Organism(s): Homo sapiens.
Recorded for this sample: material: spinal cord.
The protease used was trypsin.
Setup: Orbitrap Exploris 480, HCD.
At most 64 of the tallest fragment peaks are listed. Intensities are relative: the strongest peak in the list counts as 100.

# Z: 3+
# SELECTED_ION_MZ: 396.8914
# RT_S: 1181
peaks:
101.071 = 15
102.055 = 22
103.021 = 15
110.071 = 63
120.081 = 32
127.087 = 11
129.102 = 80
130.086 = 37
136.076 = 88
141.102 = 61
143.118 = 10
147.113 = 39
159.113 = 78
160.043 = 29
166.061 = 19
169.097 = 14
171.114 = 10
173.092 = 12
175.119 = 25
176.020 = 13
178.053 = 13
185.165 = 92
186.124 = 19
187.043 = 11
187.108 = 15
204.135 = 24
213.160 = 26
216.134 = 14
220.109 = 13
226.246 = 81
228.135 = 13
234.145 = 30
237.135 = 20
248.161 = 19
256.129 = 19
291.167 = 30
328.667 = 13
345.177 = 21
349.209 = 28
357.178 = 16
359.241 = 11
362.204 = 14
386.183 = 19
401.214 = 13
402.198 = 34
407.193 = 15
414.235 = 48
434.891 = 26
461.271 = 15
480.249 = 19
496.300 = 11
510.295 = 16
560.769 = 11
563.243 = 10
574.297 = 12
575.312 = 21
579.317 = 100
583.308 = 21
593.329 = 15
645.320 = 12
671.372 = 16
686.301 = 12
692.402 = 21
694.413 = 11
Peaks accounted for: y1 +K = 147.113, y2 +S = 234.145, y3 +Q = 362.204, y4 +V = 461.271, y5 +N = 575.312, b1 +(cam)-K = 186.124, b3 +LD = 414.235, y1-H2O = 129.102, y1-NH3 = 130.086, y2-H2O = 216.134, y3-NH3 = 345.177, y3-NH3²⁺ = 173.092, y6-NH3 = 645.320, b2-H2O²⁺ = 141.102, b4-NH3 = 510.295, Imm-Q = 101.071
Proposed sequence: (cam)-KLDLSNVQSK
How sure: 0.55
Also possible: K(cam)LDLSNVQSK 0.15
Too few site-determining ions to place the modification firmly.